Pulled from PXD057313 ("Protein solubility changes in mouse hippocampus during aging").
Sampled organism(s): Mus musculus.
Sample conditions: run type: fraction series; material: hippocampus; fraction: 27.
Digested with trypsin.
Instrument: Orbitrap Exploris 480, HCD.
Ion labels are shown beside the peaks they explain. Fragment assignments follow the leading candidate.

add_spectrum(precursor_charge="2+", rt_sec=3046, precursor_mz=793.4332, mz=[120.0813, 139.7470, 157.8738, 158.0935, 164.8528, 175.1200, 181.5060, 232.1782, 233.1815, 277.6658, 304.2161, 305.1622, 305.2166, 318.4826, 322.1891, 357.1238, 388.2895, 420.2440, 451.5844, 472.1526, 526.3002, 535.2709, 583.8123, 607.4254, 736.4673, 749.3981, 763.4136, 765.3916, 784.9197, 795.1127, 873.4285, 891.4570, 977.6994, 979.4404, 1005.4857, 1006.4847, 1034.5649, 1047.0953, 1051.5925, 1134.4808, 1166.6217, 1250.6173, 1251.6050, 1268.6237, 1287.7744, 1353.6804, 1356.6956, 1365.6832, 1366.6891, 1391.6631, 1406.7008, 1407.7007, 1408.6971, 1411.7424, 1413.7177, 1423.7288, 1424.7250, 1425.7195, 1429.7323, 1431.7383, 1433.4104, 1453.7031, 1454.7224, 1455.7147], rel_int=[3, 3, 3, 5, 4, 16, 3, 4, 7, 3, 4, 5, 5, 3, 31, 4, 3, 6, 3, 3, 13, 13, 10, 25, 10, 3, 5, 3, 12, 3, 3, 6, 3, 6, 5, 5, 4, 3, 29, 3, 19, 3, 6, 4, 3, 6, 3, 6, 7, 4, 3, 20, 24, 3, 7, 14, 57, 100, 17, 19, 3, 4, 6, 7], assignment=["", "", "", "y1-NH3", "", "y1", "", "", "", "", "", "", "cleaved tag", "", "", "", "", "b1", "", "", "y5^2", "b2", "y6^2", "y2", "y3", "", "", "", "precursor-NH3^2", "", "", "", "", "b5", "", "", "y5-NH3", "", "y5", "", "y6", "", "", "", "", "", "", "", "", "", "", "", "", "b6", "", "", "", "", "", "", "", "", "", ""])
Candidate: (+304.21)-DDWEEK(+304.21)R
Confidence: 98%
Modifications: a TMTpro tag on the N-terminus and a TMTpro tag on K6 | Calculated mass: 1584.8393 Da | Mass error: +7.9 ppm | Bonds covered: 5 of 6 | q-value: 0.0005 | Observed mass: 1584.852 Da | Residues whose order the peaks leave open: W3-E4